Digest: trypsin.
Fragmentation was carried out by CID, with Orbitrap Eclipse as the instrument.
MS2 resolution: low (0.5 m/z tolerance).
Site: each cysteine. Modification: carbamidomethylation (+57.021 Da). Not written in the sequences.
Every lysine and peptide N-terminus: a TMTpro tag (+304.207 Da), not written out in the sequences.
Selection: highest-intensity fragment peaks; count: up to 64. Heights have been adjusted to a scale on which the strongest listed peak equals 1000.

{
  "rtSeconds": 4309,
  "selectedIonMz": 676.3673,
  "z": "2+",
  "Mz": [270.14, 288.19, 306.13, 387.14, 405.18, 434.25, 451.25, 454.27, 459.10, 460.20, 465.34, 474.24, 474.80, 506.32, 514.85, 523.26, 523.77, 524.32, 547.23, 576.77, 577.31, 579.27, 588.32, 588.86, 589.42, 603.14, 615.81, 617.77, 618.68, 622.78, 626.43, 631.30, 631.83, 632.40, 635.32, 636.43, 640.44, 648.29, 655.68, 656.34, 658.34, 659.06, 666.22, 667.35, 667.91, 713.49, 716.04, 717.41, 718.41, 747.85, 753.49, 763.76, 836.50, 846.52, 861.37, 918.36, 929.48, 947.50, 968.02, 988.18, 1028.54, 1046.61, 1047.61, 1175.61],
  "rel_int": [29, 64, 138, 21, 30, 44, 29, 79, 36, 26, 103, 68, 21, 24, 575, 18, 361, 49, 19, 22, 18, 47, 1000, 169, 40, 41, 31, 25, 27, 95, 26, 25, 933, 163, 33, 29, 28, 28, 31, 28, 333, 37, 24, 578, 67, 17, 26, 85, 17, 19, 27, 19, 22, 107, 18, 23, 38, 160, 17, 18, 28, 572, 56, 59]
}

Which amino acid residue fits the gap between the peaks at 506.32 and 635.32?
With a residue mass of 129.04, glutamate (E) matches the gap of 129.00.

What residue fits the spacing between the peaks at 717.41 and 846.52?
That is a gap of 129.11, so it matches glutamate (E) (residue mass 129.04).

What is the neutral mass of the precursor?
Applying (m/z − 1.00728) × 2 yields 1350.720 Da.

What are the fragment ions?
- 288.19: y(3)-H2O
- 306.13: y(3)
- 387.14: y(4)-H2O
- 405.18: y(4)
- 434.25: b(1)
- 506.32: y(5)
- 635.32: y(6)
- 667.35: prec-H2O++
- 717.41: b(4)
- 718.41: b(4) isotope
- 846.52: b(5)
- 929.48: b(6)-H2O
- 947.50: b(6)
- 1028.54: b(7)-H2O
- 1046.61: b(7)
- 1047.61: b(7) isotope
- 1175.61: b(8)

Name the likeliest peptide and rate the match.
ELGIETVESA
Confidence in the match: 99%

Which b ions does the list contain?
b1, b4, b5, b6, b7 and b8.

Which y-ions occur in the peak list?
y3, y4, y5 and y6.